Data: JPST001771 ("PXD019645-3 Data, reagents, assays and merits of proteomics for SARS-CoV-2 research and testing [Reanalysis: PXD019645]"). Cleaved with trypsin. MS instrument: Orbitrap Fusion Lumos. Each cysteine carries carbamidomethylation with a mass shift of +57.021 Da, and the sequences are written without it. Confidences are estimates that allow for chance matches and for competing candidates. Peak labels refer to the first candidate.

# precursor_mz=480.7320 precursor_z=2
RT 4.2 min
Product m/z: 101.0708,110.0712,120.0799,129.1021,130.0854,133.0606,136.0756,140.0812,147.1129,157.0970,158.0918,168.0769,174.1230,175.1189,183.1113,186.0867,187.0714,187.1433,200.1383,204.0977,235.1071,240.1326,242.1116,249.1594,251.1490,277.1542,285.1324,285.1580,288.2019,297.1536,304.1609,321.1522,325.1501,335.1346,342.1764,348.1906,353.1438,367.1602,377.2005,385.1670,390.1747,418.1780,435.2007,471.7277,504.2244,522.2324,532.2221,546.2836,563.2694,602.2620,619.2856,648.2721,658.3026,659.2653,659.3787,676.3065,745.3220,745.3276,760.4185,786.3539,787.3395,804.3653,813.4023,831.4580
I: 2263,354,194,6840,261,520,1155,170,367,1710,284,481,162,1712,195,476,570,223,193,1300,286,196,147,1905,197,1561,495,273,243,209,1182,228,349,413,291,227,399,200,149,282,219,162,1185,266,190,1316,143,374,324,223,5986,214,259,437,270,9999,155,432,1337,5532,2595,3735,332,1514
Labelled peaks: imm(Q) 101.0708, a2 129.1021, b2 157.0970, y1-NH3 158.0918, y1 175.1189, internal-QG 186.0867, internal-GPS 242.1116, b3 285.1580, y2 304.1609, b4-NH3 325.1501, b4 342.1764, y3-NH3 418.1780, y3 435.2007, parent-H2O 2+ 471.7277, y4-H2O 504.2244, y4 522.2324, y5-NH3 602.2620, y5 619.2856, y6-H2O 658.3026, y6 676.3065, y7-NH3 787.3395, y7 804.3653
Match: GVQGPSMER, probability 99%
Mods: none | Intensity explained: 63%